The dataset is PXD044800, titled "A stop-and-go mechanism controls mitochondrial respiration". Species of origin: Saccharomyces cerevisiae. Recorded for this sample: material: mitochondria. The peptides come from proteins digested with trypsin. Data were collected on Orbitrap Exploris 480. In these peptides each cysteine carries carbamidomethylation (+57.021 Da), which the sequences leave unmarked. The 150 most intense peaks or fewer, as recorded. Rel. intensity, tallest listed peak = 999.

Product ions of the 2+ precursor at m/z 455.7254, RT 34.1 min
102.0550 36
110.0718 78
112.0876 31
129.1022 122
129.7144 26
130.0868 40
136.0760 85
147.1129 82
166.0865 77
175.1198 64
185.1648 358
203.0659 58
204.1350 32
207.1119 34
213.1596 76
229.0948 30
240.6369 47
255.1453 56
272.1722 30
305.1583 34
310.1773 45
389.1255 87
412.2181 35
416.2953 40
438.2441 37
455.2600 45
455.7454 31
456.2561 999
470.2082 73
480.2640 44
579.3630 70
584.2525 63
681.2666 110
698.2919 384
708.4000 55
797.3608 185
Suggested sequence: LVNNCYK
Confidence in the match: 0.99
Modified residues: only the fixed ones | Theoretical neutral mass: 909.4378 Da | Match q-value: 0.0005 | Precursor neutral mass: 909.436 Da
Peak identities: y1-H2O+ (129.1022) | y1-NH3+ (130.0868) | immonium Y (136.0760) | y1+ (147.1129) | a2+ (185.1648) | b2+ (213.1596) | int NN (229.0948) | y2+ (310.1773) | int NNC (389.1255) | y3+ (470.2082) | y4+ (584.2525) | y5-NH3+ (681.2666) | y5+ (698.2919) | y6+ (797.3608)